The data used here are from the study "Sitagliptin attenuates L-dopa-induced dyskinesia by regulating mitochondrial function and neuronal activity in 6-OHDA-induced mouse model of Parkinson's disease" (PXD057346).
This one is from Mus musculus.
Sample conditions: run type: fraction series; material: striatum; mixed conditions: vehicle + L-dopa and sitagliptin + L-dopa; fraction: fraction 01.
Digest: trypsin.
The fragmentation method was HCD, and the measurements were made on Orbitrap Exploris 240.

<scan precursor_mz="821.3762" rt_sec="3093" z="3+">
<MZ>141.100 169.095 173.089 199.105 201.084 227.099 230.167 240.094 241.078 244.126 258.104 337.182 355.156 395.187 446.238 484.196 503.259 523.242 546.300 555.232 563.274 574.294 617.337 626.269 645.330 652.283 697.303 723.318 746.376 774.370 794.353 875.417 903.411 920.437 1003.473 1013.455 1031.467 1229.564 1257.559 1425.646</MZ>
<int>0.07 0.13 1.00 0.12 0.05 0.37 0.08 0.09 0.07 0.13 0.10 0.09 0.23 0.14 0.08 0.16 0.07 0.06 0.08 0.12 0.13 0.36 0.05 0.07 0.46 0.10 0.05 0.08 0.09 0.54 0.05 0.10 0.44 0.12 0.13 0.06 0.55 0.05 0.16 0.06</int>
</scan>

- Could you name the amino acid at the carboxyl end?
  It is glycine (G).

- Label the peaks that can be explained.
  173.089 → y2 +PG
244.126 → y3 +A
446.238 → b2 +[+229.1629]-SE
503.259 → b3 +G
574.294 → b4 +A
645.330 → b5 +A
774.370 → b6 +E
903.411 → b7 +E
1031.467 → b8 +Q
1257.559 → b10 +PE
1425.646 → b12 +PA
626.269 → y7-NH3
1013.455 → b8-H2O
546.300 → a4
617.337 → a5
746.376 → a6
875.417 → a7
1003.473 → a8
1229.564 → a10
141.100 → PA-CO internal
169.095 → PA internal
199.105 → PE-CO internal
201.084 → AE internal
227.099 → PE internal
240.094 → EQ-H2O internal
258.104 → EQ internal
337.182 → PAPA internal
355.156 → EQP internal
395.187 → PEPA internal
484.196 → EEQP internal
523.242 → PAPEQ internal
555.232 → PEQEA internal
563.274 → PEPAPA internal
652.283 → PAPEQE internal
230.167 → whole tag

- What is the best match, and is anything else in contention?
  [+229.1629]-SEGAAEEQPEPAPAPEQEAAAPG
Confidence: 99%
Competing matches: n/a

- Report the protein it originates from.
  Brain acid soluble protein 1 (Basp1, Q91XV3), residues 92 to 114.

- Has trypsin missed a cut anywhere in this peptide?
  No.

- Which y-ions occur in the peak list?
  y2 and y3.